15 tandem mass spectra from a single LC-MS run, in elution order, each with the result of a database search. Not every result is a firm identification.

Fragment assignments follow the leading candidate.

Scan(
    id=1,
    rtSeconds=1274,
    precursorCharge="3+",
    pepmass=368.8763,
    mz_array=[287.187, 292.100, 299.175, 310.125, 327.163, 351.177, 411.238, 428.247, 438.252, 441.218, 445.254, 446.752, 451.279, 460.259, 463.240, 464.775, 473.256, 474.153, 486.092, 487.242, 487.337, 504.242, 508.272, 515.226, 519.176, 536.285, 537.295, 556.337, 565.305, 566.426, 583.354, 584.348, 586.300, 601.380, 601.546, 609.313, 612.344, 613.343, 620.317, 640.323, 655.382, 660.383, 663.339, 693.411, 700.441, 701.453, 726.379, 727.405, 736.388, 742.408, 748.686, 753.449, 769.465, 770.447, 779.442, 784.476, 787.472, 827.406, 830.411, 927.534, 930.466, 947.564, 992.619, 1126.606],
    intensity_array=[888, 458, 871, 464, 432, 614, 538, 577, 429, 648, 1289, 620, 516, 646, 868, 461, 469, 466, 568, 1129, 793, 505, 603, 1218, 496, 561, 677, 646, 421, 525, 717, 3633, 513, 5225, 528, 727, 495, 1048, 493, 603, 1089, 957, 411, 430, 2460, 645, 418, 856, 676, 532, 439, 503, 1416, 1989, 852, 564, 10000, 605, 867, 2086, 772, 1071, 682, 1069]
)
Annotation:
- 487.337: y4
- 601.380: y5
- 700.441: y6
- 787.472: y7
- 504.242: b5
- 584.348: y5-NH3
- 769.465: y7-H2O
- 770.447: y7-NH3
- 927.534: y9-CH4SO
Leading candidate: IGM[Oxidation]SVNAIRK
Confidence in the match: probable
PTMs: oxidation on M3 | Chemical formula: C46H85N15O14S | Error: -4.6 ppm | Explained intensity: 43% | Protein match: Transcription elongation factor A protein 1 (TCEA1, P23193) | Organism: Homo sapiens

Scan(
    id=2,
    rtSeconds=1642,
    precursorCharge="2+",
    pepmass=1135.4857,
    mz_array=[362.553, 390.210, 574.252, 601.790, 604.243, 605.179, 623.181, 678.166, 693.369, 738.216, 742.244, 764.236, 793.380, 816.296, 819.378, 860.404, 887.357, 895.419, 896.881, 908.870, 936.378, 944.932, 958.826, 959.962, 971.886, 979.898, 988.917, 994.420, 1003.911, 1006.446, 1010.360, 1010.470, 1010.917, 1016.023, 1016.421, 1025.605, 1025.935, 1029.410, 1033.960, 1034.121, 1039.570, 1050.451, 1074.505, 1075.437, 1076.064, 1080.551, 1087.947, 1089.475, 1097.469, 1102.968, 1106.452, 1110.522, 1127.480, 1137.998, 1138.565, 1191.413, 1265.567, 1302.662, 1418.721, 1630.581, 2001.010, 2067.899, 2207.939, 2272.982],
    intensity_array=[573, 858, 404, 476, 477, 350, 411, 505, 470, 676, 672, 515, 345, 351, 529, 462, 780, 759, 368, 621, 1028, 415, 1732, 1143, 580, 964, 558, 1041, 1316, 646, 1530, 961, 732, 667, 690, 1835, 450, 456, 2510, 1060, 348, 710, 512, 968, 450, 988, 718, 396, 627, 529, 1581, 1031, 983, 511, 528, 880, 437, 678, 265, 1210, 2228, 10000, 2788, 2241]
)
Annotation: no assignments
Leading candidate: not identified

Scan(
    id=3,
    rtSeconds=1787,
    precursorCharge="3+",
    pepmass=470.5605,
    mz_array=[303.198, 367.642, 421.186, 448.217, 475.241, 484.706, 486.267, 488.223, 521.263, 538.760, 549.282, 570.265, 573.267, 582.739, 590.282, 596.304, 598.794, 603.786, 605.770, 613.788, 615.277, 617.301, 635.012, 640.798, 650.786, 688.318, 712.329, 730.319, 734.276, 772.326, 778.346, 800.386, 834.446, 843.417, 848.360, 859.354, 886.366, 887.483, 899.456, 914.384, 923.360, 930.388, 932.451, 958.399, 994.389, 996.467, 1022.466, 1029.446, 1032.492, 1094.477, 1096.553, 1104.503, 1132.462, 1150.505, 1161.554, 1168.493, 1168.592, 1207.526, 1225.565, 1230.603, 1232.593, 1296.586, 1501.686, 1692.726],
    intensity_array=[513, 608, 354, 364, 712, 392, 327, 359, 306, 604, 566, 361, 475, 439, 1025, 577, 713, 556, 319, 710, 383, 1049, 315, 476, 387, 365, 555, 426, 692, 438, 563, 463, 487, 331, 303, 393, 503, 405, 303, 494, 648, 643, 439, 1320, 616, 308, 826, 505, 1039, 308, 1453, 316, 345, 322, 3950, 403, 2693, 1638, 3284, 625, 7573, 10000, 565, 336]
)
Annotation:
- 303.198: y3
- 834.446: y7
- 475.241: y8++
- 1225.565: y10
- 1296.586: y11
- 603.786: b10++
- 932.451: y8-NH3
- 1161.554: y10-CH4SO
- 1207.526: y10-H2O
- 1232.593: y11-CH4SO
Leading candidate: LAEM[Oxidation]DRDLM[Oxidation]VGK
Confidence in the match: probable
PTMs: oxidation on M4 and oxidation on M9 | Chemical formula: C57H100N16O21S2 | Error: -6.6 ppm | Explained intensity: 49% | Protein match: Protein LZIC (LZIC, Q8WZA0) | Organism: Homo sapiens

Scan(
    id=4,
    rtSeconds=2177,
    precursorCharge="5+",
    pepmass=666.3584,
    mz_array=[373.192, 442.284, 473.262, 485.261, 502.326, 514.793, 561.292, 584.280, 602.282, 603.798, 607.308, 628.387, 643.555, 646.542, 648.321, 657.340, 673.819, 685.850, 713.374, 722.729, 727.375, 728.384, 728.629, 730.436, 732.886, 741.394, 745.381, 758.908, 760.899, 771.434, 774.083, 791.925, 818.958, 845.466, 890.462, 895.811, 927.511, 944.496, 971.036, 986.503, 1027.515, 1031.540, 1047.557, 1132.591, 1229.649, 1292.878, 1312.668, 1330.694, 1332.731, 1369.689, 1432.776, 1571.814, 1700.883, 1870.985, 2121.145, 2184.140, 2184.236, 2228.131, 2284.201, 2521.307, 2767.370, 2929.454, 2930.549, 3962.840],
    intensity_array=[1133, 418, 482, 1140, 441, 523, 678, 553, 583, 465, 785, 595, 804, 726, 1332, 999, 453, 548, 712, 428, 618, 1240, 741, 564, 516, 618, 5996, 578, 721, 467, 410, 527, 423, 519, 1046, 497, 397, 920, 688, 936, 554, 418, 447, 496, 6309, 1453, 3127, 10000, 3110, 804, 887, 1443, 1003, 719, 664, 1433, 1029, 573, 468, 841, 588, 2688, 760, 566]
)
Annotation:
- 561.292: y5
- 648.321: y6
- 745.381: y7
- 373.192: y7++
- 1031.540: y10
- 1132.591: y11
- 1229.649: y12
- 944.496: y26+++
- 646.542: y30^5
- 741.394: b7
- 685.850: b13++
- 727.375: y7-H2O
- 791.925: y15-H2O++
- 971.036: y18-NH3++
Leading candidate: VKATPM[Oxidation]PSRPSTTPFIDKKPTSAKPSSTTPR
Confidence in the match: probable
PTMs: oxidation on M6 | Chemical formula: C145H243N41O46S | Error: -3.0 ppm | Explained intensity: 29% | Protein match: Microtubule-associated protein 4 (MAP4, P27816) | Organism: Homo sapiens

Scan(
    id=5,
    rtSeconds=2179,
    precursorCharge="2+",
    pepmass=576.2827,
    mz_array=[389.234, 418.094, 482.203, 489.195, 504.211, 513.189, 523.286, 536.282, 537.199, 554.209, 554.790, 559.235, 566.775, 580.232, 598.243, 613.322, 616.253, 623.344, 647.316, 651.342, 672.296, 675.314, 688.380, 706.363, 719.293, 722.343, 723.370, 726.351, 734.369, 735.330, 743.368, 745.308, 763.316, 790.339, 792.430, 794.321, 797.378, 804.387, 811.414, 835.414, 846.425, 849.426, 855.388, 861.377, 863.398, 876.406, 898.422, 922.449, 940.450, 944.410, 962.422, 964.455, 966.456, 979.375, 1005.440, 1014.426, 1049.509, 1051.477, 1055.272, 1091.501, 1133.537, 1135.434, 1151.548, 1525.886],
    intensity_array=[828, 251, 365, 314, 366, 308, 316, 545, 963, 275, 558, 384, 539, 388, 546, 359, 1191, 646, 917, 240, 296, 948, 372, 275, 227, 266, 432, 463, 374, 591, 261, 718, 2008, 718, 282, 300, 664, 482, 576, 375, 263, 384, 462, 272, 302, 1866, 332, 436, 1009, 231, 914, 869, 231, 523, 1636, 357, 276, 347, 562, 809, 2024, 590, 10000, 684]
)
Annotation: no assignments
Leading candidate: no confident match

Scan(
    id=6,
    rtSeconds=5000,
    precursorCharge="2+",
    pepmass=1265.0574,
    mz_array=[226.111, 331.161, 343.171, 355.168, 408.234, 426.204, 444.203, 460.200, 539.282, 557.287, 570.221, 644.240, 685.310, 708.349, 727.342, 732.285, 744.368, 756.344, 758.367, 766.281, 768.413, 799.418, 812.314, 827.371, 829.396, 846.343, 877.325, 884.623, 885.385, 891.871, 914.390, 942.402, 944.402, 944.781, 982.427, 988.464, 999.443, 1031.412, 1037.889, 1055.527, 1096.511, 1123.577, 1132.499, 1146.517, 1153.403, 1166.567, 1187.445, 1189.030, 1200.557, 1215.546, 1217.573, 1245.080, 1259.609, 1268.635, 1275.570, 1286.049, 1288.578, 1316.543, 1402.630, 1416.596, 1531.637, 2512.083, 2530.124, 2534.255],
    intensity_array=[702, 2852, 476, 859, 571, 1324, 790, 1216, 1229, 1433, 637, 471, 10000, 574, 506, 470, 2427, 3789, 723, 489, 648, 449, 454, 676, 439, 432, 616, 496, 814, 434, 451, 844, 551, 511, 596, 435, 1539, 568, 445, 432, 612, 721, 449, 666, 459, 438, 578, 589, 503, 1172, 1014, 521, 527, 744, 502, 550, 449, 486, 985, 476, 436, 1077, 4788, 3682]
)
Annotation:
- 331.161: y3
- 460.200: y4
- 685.310: y6
- 756.344: y7
- 885.385: y8
- 942.402: y9
- 999.443: y10
- 444.203: b4
- 557.287: b5
- 1215.546: b11
- 539.282: b5-H2O
- 827.371: b7-NH3
Leading candidate: DNLTLWTADNAGEEGGEAPQEPQS
Confidence in the match: probable
PTMs: none | Chemical formula: C105H157N29O44 | Error: +2.5 ppm | Explained intensity: 40% | Protein match: 14-3-3 protein sigma (SFN, P31947) | Organism: Homo sapiens

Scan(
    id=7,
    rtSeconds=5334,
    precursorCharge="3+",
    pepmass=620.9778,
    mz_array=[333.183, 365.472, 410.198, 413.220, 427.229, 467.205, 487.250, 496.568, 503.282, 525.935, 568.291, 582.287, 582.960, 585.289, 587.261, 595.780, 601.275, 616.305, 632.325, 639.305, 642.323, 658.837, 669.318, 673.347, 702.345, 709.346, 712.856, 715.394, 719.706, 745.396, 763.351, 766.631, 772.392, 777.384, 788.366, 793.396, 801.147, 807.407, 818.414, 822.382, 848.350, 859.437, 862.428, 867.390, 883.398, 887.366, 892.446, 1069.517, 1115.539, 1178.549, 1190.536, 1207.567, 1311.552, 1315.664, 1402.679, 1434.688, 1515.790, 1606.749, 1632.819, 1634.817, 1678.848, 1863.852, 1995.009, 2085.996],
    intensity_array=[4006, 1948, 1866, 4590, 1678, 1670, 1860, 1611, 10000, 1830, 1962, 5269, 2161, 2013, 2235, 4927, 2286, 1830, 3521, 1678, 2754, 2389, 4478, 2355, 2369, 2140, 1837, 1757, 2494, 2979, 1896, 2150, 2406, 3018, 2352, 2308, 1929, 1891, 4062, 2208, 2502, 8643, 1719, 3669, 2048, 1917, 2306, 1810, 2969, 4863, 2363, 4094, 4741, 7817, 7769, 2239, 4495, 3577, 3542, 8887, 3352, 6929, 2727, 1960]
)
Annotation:
- 413.220: y3
- 772.392: b7
- 582.287: b10++
- 793.396: b14++
- 585.289: y10-NH3++
Leading candidate: GAFHVYPYLDSVVHEK
Confidence in the match: outside chance
Runners-up: TMRSVGLEVYTQSFSR (outside chance)
The evidence is split between these peptides.

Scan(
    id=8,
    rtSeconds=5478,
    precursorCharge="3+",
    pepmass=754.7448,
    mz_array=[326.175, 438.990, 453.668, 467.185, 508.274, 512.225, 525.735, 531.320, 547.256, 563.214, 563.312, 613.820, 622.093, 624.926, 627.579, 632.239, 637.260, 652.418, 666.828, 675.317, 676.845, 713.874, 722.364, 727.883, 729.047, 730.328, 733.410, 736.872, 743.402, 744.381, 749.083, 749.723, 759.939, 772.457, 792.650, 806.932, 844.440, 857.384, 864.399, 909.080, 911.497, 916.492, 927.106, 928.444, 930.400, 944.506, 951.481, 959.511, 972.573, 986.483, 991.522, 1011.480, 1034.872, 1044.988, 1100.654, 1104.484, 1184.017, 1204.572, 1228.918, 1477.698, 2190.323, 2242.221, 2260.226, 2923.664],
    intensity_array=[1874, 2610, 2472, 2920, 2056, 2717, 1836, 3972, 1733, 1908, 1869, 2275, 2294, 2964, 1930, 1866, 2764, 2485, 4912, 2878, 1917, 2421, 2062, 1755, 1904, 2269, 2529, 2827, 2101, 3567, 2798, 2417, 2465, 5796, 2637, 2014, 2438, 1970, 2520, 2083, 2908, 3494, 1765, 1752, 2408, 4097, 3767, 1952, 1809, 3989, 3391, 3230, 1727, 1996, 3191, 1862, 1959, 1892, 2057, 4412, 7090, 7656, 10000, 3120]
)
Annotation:
- 531.320: y5
- 772.457: y7
- 972.573: y9
- 1100.654: y10
- 944.506: b8
- 508.274: b9++
- 736.872: b13-H2O++
- 986.483: b18-NH3++
- 733.410: precursor-CH4SO+++
Leading candidate: VVKPLDYEAM[Oxidation]QSLQLSIGVR
Confidence in the match: probable
PTMs: oxidation on M10 | Chemical formula: C100H168N26O31S | Error: +1.6 ppm | Explained intensity: 17% | Protein match: Desmoglein-1 (DSG1, Q02413) | Organism: Homo sapiens

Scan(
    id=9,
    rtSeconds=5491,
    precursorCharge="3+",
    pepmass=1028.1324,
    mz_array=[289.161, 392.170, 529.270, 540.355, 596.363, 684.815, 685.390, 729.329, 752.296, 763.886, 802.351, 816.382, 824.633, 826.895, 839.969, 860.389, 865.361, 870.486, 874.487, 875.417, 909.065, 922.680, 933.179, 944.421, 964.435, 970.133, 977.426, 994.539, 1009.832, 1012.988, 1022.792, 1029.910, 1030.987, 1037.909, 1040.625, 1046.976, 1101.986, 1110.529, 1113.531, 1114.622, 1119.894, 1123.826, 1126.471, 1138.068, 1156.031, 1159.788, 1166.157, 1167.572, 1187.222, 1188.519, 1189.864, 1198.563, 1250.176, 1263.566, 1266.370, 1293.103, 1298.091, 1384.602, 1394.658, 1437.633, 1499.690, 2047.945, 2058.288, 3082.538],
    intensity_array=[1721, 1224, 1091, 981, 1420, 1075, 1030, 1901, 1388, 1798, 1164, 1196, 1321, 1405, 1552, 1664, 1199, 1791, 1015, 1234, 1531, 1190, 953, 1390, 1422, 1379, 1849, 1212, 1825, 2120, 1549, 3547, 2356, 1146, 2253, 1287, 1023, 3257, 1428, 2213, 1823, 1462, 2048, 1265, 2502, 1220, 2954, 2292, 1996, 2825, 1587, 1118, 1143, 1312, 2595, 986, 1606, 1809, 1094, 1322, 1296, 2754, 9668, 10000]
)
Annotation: no assignments
Leading candidate: no reliable match

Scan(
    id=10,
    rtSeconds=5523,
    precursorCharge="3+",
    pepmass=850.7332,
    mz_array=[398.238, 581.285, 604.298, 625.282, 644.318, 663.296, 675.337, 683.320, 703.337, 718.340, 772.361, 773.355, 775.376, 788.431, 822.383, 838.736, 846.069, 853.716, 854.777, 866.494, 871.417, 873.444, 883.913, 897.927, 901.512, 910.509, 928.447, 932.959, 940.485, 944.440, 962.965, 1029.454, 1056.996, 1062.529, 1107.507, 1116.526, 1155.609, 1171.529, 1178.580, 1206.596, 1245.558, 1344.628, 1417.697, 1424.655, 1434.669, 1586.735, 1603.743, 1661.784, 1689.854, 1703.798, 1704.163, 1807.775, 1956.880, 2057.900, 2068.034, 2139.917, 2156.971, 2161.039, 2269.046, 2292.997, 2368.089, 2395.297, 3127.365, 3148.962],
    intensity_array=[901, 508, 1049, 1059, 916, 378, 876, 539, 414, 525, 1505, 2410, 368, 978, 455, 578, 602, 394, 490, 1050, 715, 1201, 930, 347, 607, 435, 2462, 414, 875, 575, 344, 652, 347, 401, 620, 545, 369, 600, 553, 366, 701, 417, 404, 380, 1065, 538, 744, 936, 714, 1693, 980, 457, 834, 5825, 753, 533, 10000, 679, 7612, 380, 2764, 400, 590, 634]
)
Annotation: no assignments
Leading candidate: not identified

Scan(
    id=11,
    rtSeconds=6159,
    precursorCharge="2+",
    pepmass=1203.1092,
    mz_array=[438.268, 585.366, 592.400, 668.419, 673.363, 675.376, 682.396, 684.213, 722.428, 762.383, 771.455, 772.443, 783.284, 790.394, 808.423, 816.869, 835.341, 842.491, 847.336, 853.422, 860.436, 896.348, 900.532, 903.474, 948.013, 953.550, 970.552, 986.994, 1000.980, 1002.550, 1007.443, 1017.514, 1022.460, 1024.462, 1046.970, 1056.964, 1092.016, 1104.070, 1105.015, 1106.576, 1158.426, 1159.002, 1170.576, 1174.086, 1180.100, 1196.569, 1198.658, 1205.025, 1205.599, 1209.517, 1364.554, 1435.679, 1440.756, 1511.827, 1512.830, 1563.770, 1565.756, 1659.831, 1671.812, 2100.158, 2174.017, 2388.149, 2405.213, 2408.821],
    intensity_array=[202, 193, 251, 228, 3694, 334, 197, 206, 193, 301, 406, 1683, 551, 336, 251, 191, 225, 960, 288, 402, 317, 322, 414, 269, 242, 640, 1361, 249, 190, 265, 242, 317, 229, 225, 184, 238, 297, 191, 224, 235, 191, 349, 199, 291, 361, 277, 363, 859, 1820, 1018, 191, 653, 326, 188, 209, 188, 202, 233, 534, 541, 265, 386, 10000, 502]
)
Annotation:
- 673.363: y6
- 772.443: y7
- 1017.514: y10
- 1435.679: y14
- 1563.770: y16
- 853.422: y18++
- 771.455: b8
- 842.491: b9
- 970.552: b11
- 2405.213: precursor
Leading candidate: LSVSSLLAAGAPM[Oxidation]SSSASVPNLSSR
Confidence in the match: probable
PTMs: oxidation on M13 | Chemical formula: C100H173N29O37S | Error: -9.5 ppm | Explained intensity: 52% | Protein match: E3 ubiquitin-protein ligase HECTD1 (HECTD1, Q9ULT8) | Organism: Homo sapiens

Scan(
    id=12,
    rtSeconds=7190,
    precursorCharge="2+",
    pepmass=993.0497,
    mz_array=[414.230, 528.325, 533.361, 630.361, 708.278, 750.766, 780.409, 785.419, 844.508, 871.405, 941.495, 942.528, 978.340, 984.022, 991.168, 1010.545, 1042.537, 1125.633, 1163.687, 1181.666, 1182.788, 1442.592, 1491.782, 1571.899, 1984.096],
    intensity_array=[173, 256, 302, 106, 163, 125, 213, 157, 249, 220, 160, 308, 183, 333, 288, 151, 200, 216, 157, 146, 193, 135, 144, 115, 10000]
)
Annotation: no assignments
Leading candidate: no peptide assigned

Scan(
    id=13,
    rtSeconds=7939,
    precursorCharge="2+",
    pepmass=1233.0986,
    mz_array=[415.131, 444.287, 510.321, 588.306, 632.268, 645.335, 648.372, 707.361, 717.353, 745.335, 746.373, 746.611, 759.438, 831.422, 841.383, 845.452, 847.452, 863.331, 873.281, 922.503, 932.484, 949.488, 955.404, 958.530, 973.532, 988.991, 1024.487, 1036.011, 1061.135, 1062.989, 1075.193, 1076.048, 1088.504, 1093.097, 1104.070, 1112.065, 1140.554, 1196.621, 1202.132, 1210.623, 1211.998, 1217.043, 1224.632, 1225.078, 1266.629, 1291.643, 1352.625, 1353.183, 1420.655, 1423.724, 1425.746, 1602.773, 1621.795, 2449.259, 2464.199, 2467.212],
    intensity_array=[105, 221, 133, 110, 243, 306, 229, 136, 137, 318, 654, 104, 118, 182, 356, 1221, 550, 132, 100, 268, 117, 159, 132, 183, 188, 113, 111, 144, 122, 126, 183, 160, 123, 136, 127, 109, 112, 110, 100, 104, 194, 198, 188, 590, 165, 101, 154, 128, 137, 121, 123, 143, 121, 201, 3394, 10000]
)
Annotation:
- 588.306: y5
- 645.335: y6
- 746.373: y7
- 845.452: y8
- 958.530: y9
- 1140.554: y21++
- 632.268: b6
- 1088.504: b10
- 1420.655: b13
- 1024.487: b10-CH4SO
- 1602.773: b15-H2O
Leading candidate: NAADM[Oxidation]ILLDDNFASIVTGVEQGR
Confidence in the match: probable
PTMs: oxidation on M5 | Chemical formula: C104H169N29O38S | Error: -3.1 ppm | Explained intensity: 14% | Protein match: Potassium-transporting ATPase alpha chain 1 (ATP4A, P20648) | Organism: Homo sapiens

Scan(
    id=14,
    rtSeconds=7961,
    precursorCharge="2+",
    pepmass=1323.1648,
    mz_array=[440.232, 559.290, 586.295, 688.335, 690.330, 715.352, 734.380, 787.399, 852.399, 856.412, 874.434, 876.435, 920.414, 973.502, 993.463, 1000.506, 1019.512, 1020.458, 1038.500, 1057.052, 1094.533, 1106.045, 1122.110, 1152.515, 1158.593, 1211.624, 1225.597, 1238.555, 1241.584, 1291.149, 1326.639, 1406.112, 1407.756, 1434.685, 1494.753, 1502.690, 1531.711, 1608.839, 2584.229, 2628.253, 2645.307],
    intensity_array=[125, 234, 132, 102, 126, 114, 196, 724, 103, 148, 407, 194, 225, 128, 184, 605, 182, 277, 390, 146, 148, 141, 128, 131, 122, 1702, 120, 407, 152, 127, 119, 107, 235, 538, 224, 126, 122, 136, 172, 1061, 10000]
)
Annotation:
- 586.295: y4
- 1000.506: y8
- 1211.624: y10
- 1407.756: y12
- 1494.753: y13
- 1608.839: y15
- 559.290: b5
- 688.335: b6
- 787.399: b7
- 874.434: b8
- 1094.533: b10
- 1238.555: b12
- 1434.685: b14
- 715.352: y5-H2O
- 856.412: b8-H2O
- 973.502: b9-CH4SO
- 1020.458: b9-NH3
- 1291.149: precursor-CH4SO++
- 2645.307: precursor
Leading candidate: GQM[Oxidation]LLEVSYGGSPVPNPGIFFTYR
Confidence in the match: probable
PTMs: oxidation on M3 | Chemical formula: C122H181N29O35S | Error: +5.9 ppm | Explained intensity: 79% | Protein match: Plexin-B2 (PLXNB2, O15031) | Organism: Homo sapiens

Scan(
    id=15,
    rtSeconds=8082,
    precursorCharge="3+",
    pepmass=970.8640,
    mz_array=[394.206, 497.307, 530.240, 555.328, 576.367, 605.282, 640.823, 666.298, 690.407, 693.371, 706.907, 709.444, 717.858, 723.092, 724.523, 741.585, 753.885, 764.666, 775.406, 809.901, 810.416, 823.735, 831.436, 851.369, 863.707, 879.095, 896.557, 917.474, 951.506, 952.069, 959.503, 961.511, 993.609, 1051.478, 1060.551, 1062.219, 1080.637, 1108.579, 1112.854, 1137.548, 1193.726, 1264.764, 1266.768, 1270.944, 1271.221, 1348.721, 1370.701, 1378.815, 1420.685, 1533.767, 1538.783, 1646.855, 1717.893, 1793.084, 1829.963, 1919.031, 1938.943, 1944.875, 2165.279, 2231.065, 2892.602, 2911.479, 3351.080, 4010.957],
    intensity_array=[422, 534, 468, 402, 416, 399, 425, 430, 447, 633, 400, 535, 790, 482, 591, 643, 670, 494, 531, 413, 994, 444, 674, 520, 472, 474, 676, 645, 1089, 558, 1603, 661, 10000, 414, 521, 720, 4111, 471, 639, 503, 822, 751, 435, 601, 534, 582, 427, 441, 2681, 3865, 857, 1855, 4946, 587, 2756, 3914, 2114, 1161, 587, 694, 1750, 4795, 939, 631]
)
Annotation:
- 896.557: y8
- 993.609: y9
- 497.307: y9++
- 1080.637: y10
- 1193.726: y11
- 1264.764: y12
- 1051.478: b11
- 1420.685: b15
- 1533.767: b16
- 1646.855: b17
- 1717.893: b18
- 959.503: b20++
- 394.206: int PPAQ
Leading candidate: VKGFGGAM[Oxidation]TDAAALNILALSPPAQNLLLK
Confidence in the match: probable
PTMs: oxidation on M8 | Chemical formula: C131H220N34O38S | Error: -11.9 ppm | Explained intensity: 44% | Protein match: Lysosomal acid glucosylceramidase (GBA1, P04062) | Organism: Homo sapiens

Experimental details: The biological source of the sample is Homo sapiens. Recorded for this sample: material: esophageal biopsy. Proteins were digested with trypsin. MS/MS acquired on timsTOF Pro 2.